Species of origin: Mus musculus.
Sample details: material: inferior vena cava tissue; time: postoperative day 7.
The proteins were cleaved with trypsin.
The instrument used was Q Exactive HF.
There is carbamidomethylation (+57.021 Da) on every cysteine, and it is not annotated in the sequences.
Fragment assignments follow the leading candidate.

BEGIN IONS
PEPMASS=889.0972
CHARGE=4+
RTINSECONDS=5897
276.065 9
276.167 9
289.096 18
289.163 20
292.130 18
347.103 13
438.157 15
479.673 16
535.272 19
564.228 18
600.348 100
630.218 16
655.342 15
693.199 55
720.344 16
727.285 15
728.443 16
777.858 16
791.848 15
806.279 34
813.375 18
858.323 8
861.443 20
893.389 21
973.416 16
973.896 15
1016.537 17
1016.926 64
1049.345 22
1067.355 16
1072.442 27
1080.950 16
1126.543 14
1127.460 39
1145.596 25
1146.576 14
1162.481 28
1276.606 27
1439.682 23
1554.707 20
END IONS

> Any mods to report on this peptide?
No reportable modification.

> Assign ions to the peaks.
y5+ at 600.35, y16++ at 1016.93, b5+ at 693.20, b6+ at 806.28, y18++ at 1162.48, y10+ at 1276.61, y17-NH3++ at 1072.44, y11+ at 1439.68, b8-H2O+ at 1049.35, y14++ at 893.39, y12+ at 1554.71, int(YQ) at 292.13, y13++ at 813.38, b2+ at 289.10, y8+ at 1016.54, y6+ at 728.44, y15++ at 973.42, y11++ at 720.34, y17++ at 1080.95, b8+ at 1067.36, y12++ at 777.86, int(CAD) at 347.10, int(CD) at 276.07, y2+ at 276.17

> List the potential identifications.
CQCDELCTYYQSCCADYMEQCKPQVTR
Est. probability: 0.99

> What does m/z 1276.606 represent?
The peak at m/z 1276.606 is y10+: the last 10 residues (MEQCKPQVTR), charge 1+.

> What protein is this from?
Vitronectin (Vtn, P29788), residues 38 to 64.

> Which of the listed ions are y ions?
y2, y5, y6, y8, y10, y11, y12, y13, y14, y15, y16, y17 and y18.

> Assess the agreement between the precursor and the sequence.
Since the calculated m/z is 889.0983, the error works out to -1.2 ppm.